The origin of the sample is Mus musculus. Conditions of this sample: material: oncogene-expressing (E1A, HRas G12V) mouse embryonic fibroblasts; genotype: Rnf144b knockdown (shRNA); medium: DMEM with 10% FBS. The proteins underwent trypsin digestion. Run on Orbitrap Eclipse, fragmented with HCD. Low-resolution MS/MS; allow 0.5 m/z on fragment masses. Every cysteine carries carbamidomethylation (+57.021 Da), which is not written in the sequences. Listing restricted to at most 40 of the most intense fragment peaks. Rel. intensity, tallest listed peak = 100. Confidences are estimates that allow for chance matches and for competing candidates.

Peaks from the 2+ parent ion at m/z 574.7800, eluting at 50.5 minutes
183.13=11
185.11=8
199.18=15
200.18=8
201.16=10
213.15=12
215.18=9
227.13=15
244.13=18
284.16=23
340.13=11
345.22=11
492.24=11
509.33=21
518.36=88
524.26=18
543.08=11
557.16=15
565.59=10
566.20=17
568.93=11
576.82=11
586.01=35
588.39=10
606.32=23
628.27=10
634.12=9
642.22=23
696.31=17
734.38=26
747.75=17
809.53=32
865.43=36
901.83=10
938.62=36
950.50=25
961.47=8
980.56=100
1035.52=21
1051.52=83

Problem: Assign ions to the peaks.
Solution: 980.56 = y8, 1051.52 = y9, 865.43 = y7, 734.38 = y6, 284.16 = b3, 606.32 = y5, 492.24 = y4, 345.22 = y3, 543.08 = b5, 565.59 = precursor-H2O²⁺

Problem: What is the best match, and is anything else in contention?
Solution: PADMQNFGLR [very high, 99%]